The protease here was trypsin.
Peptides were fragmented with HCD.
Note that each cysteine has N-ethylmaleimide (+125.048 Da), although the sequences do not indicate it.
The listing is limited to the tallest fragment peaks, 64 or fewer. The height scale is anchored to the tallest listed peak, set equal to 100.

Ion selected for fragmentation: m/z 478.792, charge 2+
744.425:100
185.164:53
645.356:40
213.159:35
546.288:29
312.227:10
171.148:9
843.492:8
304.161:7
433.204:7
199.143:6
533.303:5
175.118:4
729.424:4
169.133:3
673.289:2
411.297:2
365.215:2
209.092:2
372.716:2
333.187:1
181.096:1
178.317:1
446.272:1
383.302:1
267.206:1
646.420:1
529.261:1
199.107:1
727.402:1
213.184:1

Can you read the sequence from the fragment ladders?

For precursor m/z 478.792 and charge 2+: neutral mass 955.569 Da.

y series, C-terminal residue first, counted from water plus a proton (19.018):
y1 175.118: +156.100 = R
y2 304.161: +129.043 = E
y3 433.204: +129.043 = E
y4 546.288: +113.084 = L/I
y5 645.356: +99.068 = V
y6 744.425: +99.069 = V
y7 843.492: +99.067 = V
Between the last y ion and the whole peptide (MH+): 113.08 = L/I

Starting from a proton (1.007), the b series reads from the N-terminus:
b2 213.159: +212.152 = possibly L/I + V (order not shown)
b3 312.227: +99.068 = V
b4 411.297: +99.070 = V

Answer: the peptide is LVVVLEER, with calculated mass 955.570 Da. The steps do not tell L from I, so the letters chosen there are not shown by the ladders.

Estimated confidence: very high, 99%
Labelled peaks: internal VV-CO 171.148; y1 175.118; a2 185.164; internal VV 199.143; b2 213.159; y2 304.161; b3 312.227; y6^2 372.716; a4 383.302; b4 411.297; y3 433.204; y4-NH3 529.261; y4 546.288; y5 645.356; y6-NH3 727.402; y6 744.425; y7 843.492